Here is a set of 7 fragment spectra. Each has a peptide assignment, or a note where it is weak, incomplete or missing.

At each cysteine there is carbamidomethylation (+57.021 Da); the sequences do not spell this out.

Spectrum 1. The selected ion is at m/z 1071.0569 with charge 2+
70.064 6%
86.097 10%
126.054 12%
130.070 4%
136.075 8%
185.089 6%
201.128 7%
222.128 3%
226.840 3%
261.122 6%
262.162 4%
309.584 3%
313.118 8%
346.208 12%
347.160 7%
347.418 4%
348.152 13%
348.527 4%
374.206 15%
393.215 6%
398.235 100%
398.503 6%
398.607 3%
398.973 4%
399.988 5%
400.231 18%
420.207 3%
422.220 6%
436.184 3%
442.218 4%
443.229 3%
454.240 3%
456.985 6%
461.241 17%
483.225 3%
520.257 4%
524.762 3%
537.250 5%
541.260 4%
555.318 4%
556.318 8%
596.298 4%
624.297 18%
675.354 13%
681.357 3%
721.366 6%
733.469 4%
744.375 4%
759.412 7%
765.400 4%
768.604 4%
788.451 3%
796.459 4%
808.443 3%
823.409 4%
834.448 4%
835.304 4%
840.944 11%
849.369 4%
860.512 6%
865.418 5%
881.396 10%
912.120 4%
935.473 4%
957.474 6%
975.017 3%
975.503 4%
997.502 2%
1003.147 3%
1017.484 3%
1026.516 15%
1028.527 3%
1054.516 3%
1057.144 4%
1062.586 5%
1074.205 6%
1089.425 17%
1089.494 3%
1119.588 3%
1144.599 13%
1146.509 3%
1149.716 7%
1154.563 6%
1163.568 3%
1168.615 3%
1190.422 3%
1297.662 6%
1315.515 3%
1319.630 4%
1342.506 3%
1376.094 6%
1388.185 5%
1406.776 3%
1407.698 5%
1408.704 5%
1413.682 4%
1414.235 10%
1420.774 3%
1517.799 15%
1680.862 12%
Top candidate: SPYLYPLYGLGELPQGFAR, firm, 99%
Peak labels: 624.30 [b5] | 461.24 [b4] | 374.21 [PYL internal] | 1517.80 [y14] | 1144.60 [y11] | 675.35 [y6] | 348.15 [b3] | 1680.86 [y15] | 840.94 [y15++] | 86.10 [imm. L/I] | 136.08 [imm. Y] | 759.41 [y14++] | 70.06 [imm. P] | 957.47 [y9-NH3] | 185.09 [b2] | 721.37 [b6] | 834.45 [b7] | 1420.77 [y13] | 443.23 [b4-H2O] | 788.45 [y7] | 1054.52 [b9] | 997.50 [b8]

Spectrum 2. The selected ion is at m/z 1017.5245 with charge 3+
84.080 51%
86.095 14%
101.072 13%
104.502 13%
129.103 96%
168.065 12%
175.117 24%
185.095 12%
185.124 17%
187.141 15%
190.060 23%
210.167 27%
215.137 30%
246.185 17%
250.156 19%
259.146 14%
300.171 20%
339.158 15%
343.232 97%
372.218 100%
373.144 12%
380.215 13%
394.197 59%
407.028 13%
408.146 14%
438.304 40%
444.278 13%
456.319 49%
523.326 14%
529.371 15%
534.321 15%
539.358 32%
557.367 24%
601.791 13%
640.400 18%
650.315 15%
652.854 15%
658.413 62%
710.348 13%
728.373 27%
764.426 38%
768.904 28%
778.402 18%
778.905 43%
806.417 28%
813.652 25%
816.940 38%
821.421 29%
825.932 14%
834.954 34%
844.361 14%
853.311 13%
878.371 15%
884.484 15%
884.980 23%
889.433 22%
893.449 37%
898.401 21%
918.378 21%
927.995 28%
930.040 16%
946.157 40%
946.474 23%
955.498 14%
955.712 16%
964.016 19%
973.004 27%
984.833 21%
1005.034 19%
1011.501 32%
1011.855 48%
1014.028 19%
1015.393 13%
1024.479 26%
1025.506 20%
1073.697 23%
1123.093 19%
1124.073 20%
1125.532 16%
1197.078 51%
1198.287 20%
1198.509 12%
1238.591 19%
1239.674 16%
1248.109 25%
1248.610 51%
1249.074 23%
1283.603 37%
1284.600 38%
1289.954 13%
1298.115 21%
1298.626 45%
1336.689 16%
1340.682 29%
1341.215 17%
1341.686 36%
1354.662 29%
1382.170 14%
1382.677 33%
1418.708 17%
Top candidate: TLKLTTPTYGDLNHLVSATMSGVTTCLR, firm, 99%
Peak labels: 343.23 [b3] | 658.41 [b6] | 1197.08 [y22++] | 84.08 [imm. K-NH3] | 456.32 [b4] | 1011.86 [precursor-NH3+++] | 1298.63 [y24++ iso1] | 438.30 [b4-H2O] | 1284.60 [y12 iso1] | 1283.60 [y12] | 893.45 [y8] | 834.95 [b15++] | 1382.68 [y13] | 539.36 [b5-H2O] | 1011.50 [precursor-H2O+++] | 215.14 [b2] | 1354.66 [y25++] | 806.42 [y7] | 928.00 [b17++] | 1024.48 [y9] | 175.12 [y1] | 557.37 [b5] | 884.98 [b16++ iso1] | 1298.12 [y24++] | 1238.59 [y23-H2O++] | 1014.03 [b19++] | 1005.03 [b19-H2O++] | 1123.09 [b21++] | 640.40 [b6-H2O] | 778.40 [b14++] | 1418.71 [y26++] | 1125.53 [y10] | 529.37 [a5] | 187.14 [a2] | 652.85 [b12++] | 650.32 [y5] | 884.48 [b16++] | 1382.17 [b26++] | 825.93 [b15-H2O++] | 86.10 [imm. L/I] | 444.28 [KLTT internal]

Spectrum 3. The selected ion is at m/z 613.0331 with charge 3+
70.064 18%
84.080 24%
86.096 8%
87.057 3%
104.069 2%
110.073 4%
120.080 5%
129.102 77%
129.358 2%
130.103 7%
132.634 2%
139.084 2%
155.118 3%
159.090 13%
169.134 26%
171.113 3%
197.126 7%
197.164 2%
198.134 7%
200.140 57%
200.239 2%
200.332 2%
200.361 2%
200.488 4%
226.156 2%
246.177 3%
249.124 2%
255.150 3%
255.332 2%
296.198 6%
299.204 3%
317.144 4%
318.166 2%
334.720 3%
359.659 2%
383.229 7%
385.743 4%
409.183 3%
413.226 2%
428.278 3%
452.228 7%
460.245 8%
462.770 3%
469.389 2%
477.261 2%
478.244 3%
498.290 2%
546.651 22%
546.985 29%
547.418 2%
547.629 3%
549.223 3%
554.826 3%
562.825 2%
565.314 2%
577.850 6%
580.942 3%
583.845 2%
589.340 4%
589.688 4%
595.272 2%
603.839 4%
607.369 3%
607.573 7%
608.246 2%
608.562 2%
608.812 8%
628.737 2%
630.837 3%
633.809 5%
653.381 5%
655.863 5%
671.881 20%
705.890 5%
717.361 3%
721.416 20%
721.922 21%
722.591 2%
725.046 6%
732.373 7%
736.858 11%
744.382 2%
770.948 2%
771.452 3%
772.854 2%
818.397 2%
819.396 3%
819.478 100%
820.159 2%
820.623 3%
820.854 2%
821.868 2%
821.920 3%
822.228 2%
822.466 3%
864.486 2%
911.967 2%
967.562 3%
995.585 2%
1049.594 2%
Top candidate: AKPVVSFIAGLTAPPGRR, good, 90%
Peak labels: 819.48 [y16++] | 200.14 [b2] | 546.99 [y16+++ iso1] | 84.08 [imm. K-NH3] | 546.65 [y16+++] | 721.92 [y14++ iso1] | 721.42 [y14++] | 671.88 [y13++] | 70.06 [imm. P] | 86.10 [imm. L/I] | 383.23 [PVVS internal] | 296.20 [PVV internal] | 653.38 [y6] | 120.08 [imm. F] | 554.83 [y11++] | 771.45 [y15++ iso1] | 462.77 [y9++] | 583.85 [b12-H2O++] | 498.29 [y10++] | 995.59 [y10] | 770.95 [y15++] | 565.31 [y5-NH3]

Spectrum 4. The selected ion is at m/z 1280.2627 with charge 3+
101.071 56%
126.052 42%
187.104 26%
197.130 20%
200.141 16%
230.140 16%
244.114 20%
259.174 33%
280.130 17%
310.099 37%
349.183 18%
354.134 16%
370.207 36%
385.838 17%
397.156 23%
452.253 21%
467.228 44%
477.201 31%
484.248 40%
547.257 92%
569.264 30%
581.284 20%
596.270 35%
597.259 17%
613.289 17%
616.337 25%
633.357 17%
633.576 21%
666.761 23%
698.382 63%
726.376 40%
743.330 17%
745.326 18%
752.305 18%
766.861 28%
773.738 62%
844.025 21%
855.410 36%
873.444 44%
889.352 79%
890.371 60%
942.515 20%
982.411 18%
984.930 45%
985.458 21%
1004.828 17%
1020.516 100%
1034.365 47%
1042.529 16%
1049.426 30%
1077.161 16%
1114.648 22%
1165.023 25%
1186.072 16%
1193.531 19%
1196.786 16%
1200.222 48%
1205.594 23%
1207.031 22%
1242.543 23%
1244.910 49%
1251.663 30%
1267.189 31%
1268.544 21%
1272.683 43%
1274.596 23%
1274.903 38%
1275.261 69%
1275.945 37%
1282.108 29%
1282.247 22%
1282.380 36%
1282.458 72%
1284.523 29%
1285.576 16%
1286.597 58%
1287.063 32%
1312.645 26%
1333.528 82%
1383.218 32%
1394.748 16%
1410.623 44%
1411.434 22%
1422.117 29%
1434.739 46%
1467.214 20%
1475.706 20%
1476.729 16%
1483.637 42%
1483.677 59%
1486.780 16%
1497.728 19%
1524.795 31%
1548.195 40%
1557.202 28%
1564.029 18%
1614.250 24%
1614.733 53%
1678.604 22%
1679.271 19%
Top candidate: AGLQNELFFTFSVSSIEPEKGPKPCADHNCESSR, good, 90%
Peak labels: 1020.52 [b9] | 889.35 [y7] | 698.38 [a7] | 1483.68 [y26++] | 101.07 [a2] | 984.93 [y17++] | 467.23 [b5-NH3] | 873.44 [b8] | 726.38 [b7] | 1548.20 [y27-H2O++] | 484.25 [b5] | 370.21 [b4] | 596.27 [b6-NH3] | 1557.20 [y27++] | 666.76 [y11++] | 1274.60 [precursor-NH3+++] | 1242.54 [y22++] | 1467.21 [b27-NH3++] | 1475.71 [b27++] | 349.18 [y3] | 752.31 [y6] | 613.29 [b6]

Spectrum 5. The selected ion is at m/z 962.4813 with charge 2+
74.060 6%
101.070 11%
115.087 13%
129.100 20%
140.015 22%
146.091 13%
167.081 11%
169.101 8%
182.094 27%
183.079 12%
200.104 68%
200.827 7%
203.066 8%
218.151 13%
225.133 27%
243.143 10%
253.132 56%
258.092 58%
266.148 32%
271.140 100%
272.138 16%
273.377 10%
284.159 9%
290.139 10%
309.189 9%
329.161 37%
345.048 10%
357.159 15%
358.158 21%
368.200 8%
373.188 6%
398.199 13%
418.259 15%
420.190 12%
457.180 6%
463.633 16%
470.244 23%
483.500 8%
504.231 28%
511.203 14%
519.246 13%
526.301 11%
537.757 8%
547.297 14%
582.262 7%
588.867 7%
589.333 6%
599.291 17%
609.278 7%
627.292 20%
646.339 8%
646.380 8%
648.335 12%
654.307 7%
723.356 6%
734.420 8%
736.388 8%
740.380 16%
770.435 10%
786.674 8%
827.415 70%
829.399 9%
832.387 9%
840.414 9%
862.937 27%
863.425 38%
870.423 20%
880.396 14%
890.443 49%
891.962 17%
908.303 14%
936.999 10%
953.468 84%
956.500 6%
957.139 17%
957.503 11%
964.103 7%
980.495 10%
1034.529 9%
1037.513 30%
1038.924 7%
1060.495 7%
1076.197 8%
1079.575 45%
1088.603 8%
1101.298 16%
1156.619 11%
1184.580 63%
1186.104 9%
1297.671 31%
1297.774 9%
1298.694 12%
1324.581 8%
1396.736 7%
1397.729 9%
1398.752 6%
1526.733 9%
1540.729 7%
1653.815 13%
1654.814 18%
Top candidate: QAAPCVLFFDELDSIAK, firm, 99%
Peak labels: 271.14 [b3] | 953.47 [precursor-H2O++] | 827.42 [y14++] | 200.10 [b2] | 1184.58 [y10] | 258.09 [PC internal] | 253.13 [b3-H2O] | 890.44 [y8] | 1297.67 [y11] | 1037.51 [y9] | 182.09 [b2-H2O] | 862.94 [y15++] | 470.24 [PCVL internal] | 627.29 [b6] | 870.42 [b8-NH3] | 1654.81 [y14 iso1] | 740.38 [b7] | 357.16 [PCV internal] | 418.26 [y4] | 511.20 [b5-NH3] | 1653.82 [y14] | 218.15 [y2] | 183.08 [b2-NH3] | 101.07 [a1] | 243.14 [a3] | 1397.73 [y12 iso1] | 1034.53 [b9] | 203.07 [DS internal] | 368.20 [b4] | 646.38 [y6] | 609.28 [b6-H2O] | 1396.74 [y12] | 723.36 [b7-NH3]

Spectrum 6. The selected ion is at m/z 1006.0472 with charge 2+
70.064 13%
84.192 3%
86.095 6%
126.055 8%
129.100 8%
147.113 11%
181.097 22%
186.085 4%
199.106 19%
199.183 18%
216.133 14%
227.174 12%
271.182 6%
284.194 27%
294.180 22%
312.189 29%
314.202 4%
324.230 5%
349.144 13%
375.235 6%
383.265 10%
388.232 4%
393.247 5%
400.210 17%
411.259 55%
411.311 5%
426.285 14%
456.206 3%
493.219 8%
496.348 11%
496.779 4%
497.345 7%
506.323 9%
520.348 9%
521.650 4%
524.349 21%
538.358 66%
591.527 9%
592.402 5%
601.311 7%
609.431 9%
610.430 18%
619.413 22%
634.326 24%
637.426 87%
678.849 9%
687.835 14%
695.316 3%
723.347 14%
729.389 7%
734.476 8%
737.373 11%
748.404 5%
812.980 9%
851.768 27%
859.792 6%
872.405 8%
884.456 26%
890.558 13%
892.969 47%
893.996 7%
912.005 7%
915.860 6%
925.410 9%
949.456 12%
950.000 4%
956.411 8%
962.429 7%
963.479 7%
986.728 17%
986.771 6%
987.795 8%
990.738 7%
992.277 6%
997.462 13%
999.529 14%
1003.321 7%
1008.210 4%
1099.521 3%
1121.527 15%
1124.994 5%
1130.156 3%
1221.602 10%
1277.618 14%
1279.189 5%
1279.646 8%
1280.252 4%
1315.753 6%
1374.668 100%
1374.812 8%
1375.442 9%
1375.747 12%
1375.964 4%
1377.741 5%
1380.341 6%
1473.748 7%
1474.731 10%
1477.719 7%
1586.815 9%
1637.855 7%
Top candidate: LLPTLVPGVENMLMQVEK, firm, 99%
Peak labels: 1374.67 [y12] | 637.43 [b6] | 538.36 [b5] | 411.26 [PTLV internal] | 892.97 [y16++] | 312.19 [LPT internal] | 884.46 [y16-NH3++] | 634.33 [y5] | 181.10 [PT-H2O internal] | 619.41 [b6-H2O] | 294.18 [LPT-H2O internal] | 199.11 [PT internal] | 199.18 [a2] | 1121.53 [y9] | 687.84 [y12++] | 1277.62 [y11] | 890.56 [b9] | 70.06 [imm. P] | 227.17 [b2] | 737.37 [y13++] | 147.11 [y1] | 520.35 [b5-H2O] | 609.43 [a6] | 1586.82 [y14] | 734.48 [b7] | 729.39 [y6-H2O] | 1473.75 [y13] | 86.10 [imm. L/I] | 324.23 [b3]

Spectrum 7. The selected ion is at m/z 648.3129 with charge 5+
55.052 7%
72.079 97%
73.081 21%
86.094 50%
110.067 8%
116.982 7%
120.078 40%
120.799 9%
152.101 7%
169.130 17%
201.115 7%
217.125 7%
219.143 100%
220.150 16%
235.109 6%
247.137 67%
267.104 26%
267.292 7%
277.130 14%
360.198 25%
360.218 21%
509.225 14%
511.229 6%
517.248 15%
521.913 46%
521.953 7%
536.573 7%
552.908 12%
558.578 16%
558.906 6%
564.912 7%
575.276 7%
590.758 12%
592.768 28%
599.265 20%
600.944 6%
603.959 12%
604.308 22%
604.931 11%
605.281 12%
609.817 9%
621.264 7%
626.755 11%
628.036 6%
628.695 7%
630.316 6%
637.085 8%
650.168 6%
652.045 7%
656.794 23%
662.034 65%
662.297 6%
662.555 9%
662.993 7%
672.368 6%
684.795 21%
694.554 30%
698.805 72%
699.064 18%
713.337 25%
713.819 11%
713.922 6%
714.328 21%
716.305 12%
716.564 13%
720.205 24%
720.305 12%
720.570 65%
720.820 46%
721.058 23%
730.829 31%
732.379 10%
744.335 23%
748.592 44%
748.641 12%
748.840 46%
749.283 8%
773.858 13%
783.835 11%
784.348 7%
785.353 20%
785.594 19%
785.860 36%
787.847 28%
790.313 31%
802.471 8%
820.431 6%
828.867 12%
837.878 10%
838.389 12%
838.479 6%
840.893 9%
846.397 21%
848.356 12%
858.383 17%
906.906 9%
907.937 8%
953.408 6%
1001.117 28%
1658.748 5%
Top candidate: VFLSFHRPFWNDEHIEGGHSNTDRPSR, tentative, 60%
Peak labels: 219.14 [a2] | 72.08 [imm. V] | 247.14 [b2] | 86.09 [imm. L/I] | 120.08 [imm. F] | 713.34 [y13++] | 656.79 [y12++] | 846.40 [y15++] | 360.22 [b3] | 838.39 [b13++] | 837.88 [y15-NH3++] | 784.35 [y20+++] | 630.32 [y5] | 1658.75 [b13-NH3]

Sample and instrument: The analysed material came from Equus caballus. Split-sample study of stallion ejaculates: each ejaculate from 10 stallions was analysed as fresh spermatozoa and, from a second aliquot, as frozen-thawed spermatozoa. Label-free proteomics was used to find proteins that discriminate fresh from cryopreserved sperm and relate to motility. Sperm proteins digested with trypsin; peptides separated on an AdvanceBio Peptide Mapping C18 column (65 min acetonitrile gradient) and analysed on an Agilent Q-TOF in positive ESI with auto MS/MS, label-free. The enzyme used for digestion was trypsin. Fragmentation was carried out by CID.